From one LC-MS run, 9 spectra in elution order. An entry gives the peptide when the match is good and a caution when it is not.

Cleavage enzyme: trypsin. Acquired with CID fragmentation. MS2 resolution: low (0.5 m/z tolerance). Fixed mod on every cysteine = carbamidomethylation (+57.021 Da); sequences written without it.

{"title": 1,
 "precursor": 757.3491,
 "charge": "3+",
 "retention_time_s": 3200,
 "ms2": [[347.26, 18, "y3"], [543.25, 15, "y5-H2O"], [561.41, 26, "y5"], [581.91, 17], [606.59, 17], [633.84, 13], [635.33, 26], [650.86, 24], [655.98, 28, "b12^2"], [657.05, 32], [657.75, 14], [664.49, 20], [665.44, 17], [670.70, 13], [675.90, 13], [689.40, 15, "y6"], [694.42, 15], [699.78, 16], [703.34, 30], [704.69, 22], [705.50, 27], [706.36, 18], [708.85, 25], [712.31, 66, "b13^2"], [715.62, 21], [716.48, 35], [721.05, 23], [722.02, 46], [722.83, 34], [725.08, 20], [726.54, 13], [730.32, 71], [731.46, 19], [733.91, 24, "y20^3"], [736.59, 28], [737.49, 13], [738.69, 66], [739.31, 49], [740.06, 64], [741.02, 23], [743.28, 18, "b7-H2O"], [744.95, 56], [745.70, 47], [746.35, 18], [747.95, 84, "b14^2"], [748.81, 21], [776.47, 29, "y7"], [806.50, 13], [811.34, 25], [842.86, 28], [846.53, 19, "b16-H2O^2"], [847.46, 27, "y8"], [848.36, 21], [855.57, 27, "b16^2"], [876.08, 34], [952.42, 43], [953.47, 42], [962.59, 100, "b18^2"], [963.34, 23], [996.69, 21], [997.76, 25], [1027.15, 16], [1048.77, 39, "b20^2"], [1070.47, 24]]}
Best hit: ADRDESSPYAAM(ox)LASQDVATR
Estimated probability: 99%
Mods: oxidation on M12
Residues whose order the peaks leave open: D2-M12, D17-V18, A19-T20

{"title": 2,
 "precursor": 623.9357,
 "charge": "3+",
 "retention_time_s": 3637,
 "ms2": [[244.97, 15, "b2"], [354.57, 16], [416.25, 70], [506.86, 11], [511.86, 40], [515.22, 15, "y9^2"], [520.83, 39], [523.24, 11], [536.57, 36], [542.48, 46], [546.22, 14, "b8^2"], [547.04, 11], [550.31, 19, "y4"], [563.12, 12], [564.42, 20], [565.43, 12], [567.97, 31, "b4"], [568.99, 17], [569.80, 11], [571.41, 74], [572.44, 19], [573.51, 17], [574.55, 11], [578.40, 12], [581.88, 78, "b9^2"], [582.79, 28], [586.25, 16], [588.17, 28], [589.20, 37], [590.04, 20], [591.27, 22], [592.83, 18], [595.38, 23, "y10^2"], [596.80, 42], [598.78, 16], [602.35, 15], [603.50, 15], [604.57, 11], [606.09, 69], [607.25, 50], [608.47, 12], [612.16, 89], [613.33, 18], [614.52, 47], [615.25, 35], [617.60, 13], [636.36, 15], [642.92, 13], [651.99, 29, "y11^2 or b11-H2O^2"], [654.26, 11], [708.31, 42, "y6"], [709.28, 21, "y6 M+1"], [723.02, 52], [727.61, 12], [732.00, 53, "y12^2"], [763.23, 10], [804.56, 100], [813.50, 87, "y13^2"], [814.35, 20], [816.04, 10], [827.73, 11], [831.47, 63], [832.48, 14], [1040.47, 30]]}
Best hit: DEYCLCHLATGDM(ox)LR
Estimated probability: 99%
Mods: oxidation on M13
Residues whose order the peaks leave open: D1-E2, H7-L8, T10-G11, D12-R15

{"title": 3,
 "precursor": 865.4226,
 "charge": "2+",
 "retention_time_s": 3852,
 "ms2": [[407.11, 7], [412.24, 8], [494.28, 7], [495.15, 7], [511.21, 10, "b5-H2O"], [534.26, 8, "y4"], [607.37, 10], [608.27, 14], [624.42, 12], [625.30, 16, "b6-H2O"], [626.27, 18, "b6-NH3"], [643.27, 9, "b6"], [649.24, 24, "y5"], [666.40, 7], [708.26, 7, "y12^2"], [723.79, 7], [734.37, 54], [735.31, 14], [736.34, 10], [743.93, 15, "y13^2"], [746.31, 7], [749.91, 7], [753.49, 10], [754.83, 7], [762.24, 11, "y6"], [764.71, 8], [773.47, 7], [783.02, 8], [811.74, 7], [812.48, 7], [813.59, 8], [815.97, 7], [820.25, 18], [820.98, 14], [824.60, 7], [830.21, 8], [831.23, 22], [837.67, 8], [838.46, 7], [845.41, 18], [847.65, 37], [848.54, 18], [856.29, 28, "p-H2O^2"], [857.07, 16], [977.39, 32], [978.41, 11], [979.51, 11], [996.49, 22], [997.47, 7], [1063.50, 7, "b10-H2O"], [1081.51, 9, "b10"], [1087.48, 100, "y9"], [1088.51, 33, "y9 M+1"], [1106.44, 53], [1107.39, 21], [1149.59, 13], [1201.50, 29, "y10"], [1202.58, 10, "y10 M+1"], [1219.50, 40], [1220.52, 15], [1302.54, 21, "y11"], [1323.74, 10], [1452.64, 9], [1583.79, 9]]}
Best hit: GWALTNPDLIDQCAR
Estimated probability: 99%
Mods: only the fixed ones
Residues whose order the peaks leave open: G1-W2, P7-L9, Q12-R15

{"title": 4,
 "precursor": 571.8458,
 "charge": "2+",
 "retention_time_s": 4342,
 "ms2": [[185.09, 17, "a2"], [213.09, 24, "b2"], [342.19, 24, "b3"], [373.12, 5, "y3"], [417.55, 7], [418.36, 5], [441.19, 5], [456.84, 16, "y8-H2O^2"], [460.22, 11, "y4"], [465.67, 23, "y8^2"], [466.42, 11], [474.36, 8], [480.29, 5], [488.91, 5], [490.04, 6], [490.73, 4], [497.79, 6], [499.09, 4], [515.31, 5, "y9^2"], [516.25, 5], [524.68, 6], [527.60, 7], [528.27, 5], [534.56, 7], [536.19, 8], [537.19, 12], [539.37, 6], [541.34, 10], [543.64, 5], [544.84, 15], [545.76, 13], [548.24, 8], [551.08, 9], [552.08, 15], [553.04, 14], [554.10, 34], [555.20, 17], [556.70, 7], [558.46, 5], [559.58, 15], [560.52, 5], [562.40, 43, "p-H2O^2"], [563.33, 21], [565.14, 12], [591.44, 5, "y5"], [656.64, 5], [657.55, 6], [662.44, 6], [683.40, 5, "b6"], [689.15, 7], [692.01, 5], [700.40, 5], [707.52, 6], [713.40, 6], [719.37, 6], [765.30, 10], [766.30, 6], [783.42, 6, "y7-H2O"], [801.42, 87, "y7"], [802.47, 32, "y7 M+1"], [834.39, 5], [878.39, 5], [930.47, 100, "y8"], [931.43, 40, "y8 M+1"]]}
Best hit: LVEPLMSLLK
Estimated probability: 99%
Mods: none
Residues whose order the peaks leave open: P4-L5, L8-K10

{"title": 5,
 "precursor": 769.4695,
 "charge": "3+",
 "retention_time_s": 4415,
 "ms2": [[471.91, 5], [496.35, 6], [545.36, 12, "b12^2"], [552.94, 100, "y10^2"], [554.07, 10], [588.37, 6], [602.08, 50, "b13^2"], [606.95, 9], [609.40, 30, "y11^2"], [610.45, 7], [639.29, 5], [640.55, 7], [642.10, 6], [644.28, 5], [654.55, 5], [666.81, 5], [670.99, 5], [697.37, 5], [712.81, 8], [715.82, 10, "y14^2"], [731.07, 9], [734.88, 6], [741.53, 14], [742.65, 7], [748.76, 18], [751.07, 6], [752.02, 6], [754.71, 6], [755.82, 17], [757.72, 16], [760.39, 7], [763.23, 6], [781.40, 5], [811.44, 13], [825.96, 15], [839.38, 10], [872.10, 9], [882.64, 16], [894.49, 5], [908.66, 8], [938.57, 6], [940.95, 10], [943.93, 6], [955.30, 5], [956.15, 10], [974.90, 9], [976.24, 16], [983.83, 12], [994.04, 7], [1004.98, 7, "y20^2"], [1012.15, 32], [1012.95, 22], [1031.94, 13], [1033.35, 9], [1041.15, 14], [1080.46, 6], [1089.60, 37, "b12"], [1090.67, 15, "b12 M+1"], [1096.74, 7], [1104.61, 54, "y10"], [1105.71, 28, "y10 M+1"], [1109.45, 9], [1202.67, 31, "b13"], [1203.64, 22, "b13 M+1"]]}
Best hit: LLAGVTIAHGGVIPNINPVLLPK
Estimated probability: 60%
Alternatives: LLAGVTIAHGGVLPNINPVLLPK (25%)

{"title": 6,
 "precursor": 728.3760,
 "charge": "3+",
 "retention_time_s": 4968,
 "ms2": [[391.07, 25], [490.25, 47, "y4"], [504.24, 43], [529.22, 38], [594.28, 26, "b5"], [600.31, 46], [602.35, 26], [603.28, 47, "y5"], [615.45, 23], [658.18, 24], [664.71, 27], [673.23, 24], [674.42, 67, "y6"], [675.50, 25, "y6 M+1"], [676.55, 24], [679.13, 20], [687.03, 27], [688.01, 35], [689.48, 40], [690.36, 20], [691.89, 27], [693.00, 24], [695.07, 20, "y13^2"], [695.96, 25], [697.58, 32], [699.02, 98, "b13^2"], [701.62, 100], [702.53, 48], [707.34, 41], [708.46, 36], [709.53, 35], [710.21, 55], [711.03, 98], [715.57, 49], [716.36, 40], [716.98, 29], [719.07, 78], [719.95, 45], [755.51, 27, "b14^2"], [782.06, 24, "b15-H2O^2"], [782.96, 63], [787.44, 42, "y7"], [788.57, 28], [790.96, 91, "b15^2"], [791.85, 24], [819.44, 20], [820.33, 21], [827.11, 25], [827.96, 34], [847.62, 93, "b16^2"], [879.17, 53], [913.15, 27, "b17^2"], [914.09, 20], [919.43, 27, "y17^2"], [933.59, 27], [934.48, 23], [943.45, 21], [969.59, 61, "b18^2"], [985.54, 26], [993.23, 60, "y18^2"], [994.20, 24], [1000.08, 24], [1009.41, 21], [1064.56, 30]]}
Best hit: VVFFTNSGTEANELALMIAR
Estimated probability: 90%
Mods: none
Residues whose order the peaks leave open: F4-T5, N6-S7, G8-E13, A19-R20

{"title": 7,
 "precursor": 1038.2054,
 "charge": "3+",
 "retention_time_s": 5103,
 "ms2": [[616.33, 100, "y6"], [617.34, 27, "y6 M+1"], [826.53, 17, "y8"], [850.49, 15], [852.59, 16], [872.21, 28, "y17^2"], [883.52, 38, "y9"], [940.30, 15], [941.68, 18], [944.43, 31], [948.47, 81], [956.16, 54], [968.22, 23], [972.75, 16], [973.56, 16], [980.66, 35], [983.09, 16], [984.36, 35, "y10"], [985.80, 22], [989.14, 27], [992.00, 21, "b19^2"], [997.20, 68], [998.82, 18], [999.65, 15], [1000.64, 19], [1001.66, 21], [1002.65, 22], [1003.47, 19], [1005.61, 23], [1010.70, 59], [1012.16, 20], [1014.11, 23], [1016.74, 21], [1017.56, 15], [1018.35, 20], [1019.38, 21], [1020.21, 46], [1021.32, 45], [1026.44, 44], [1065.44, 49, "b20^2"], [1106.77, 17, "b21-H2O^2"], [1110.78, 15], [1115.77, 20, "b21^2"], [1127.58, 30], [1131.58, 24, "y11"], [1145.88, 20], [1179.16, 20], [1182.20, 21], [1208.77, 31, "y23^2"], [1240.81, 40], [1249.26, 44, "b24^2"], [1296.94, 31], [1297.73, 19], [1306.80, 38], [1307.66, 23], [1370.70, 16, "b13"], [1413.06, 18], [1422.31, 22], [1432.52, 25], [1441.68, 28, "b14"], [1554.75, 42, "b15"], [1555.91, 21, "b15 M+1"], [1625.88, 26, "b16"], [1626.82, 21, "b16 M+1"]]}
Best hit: IPSNLGDSPVNYLALANNQFTGPIPSSIGR
Estimated probability: 90%
Mods: none
Residues whose order the peaks leave open: I1-D7, S8-L13, N17-Q19, P23-I24, P25-R30

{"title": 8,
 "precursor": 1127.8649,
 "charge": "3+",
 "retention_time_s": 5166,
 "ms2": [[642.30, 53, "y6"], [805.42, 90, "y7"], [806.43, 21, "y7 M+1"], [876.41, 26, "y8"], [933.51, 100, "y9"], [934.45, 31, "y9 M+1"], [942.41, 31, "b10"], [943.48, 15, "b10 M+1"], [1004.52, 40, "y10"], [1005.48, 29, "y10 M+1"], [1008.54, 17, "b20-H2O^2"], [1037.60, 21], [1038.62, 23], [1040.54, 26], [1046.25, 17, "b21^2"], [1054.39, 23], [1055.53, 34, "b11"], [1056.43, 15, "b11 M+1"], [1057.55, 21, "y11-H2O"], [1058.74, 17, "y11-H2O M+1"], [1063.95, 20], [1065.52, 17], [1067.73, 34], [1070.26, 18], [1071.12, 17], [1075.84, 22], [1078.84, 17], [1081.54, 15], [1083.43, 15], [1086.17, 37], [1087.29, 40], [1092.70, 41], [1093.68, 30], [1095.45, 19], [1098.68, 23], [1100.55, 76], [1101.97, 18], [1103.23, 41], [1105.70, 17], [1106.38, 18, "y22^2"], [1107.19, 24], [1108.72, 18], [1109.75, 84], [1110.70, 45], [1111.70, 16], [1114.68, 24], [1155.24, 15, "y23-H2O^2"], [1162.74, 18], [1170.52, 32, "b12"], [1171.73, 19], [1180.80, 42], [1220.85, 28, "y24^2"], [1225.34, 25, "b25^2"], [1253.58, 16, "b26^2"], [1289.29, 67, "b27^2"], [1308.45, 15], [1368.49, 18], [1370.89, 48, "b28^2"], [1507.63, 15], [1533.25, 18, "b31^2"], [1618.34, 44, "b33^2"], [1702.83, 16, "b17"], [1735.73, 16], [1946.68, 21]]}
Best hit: AEATDVANAVLDGTDCVMLSGESAAGAYPEVAVK
Estimated probability: 90%
Mods: only the fixed ones
Residues whose order the peaks leave open: A1-V10, G13-V17, M18-G21, E22-A24, P29-V31, A32-V33

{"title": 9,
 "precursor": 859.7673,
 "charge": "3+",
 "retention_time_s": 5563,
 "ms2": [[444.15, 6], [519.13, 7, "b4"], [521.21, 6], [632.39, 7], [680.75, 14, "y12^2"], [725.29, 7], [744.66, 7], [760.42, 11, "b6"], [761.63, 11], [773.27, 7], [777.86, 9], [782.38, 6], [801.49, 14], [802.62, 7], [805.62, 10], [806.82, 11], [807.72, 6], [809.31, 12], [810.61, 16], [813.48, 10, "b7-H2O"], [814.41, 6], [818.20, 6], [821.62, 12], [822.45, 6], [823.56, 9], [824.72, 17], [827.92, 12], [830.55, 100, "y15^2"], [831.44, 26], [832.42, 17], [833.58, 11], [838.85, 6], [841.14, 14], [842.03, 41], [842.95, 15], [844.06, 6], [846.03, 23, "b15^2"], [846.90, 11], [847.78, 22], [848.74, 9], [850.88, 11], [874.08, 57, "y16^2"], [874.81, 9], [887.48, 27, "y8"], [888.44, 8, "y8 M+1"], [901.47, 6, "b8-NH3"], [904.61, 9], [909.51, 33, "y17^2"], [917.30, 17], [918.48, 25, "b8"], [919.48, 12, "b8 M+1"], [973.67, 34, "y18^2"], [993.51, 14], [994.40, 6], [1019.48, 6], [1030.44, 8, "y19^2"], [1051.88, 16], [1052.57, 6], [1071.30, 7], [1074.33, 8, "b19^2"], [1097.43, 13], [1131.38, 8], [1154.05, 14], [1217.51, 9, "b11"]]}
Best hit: EEFLIQASPSDPDNFPFVLLGNK
Estimated probability: 90%
Mods: none
Residues whose order the peaks leave open: E1-L4, P9-D11, P12-F15, P16-L19, L20-K23